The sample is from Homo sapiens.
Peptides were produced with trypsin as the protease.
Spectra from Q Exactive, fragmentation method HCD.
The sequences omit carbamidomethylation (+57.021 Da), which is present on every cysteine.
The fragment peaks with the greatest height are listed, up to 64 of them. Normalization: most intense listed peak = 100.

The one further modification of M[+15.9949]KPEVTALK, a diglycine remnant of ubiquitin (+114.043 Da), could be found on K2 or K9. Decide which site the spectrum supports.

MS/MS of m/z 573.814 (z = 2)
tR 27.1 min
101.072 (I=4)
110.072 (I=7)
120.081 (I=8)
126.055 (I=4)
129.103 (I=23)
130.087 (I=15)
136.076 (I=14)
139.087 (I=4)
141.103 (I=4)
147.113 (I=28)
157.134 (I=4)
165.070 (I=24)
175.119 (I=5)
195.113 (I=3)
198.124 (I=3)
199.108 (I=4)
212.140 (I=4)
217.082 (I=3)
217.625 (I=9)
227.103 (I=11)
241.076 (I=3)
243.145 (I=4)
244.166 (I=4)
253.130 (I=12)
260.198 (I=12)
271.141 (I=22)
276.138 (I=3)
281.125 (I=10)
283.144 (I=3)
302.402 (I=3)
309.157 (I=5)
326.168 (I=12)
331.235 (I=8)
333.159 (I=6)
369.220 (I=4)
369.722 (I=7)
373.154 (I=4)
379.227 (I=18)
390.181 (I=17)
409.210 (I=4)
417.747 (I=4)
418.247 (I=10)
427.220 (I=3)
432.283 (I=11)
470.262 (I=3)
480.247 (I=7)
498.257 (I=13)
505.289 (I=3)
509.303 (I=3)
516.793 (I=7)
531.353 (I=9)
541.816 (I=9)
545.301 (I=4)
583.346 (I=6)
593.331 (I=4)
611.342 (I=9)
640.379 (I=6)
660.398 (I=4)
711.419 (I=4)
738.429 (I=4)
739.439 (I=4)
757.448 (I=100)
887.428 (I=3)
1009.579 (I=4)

A fit to y1 at 147.113, y7++ at 379.227 and y7 at 757.448 is obtained with K2 and not with K9. It is on K2, making the peptide M[+15.9949]K[+114.0429]PEVTALK.

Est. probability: 0.99
Explained peaks:
y1-H2O 129.10
y1-NH3 130.09
y1 147.11
PE-CO internal 199.11
PE internal 227.10
y2 260.20
y3 331.24
b2-NH3 373.15
y7++ 379.23
b2 390.18
PEVT internal 427.22
y4 432.28
PEVTA internal 498.26
y5 531.35
parent-CH4SO++ 541.82
PEVTAL internal 611.34
y6 660.40
y7-H2O 739.44
y7 757.45
b7 887.43